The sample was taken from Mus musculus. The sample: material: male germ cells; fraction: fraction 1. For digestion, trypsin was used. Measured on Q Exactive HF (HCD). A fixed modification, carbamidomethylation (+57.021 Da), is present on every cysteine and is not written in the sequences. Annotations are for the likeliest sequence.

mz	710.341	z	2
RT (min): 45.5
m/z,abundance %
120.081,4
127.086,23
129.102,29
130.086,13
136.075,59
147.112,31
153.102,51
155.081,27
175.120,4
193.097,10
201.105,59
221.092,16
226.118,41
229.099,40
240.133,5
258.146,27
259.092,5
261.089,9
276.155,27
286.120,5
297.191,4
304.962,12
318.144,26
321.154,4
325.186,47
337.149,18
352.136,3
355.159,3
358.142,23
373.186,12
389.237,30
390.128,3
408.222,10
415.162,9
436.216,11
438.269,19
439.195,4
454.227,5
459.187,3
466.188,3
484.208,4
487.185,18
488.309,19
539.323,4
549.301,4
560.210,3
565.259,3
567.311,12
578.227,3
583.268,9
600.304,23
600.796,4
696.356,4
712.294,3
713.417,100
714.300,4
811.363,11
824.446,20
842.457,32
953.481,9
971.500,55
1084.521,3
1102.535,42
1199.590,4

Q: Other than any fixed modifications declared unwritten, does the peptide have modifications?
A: No modification to report.

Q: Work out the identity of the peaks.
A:
713.417 y6
201.105 internal-PM-28
136.075 immonium Y
971.500 y8
325.186 internal-PQV
1102.535 y9
226.118 internal-PQ
229.099 internal-PM
842.457 y7
147.112 y1
389.237 y3
129.102 y1-18
155.081 internal-GP
276.155 y2
258.146 y2-18
318.144 b3
358.142 internal-PME
600.304 y10^2
127.086 internal-GP-28
824.446 y7-18
438.269 internal-PQVI
488.309 y4
487.185 internal-PMEE
337.149 internal-EPQ-18
221.092 b2
130.086 y1-17
567.311 internal-PQVIE
193.097 a2
415.162 internal-GPME
261.089 internal-ME
953.481 y8-18
454.227 internal-EPQV
259.092 internal-EE
286.120 internal-GPM
1199.590 y10
712.294 internal-PMEEPQ
578.227 b5
1084.521 y9-18
560.210 b5-18
355.159 internal-EPQ

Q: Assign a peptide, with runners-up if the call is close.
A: YGPMEEPQVIEK
ID confidence: 99%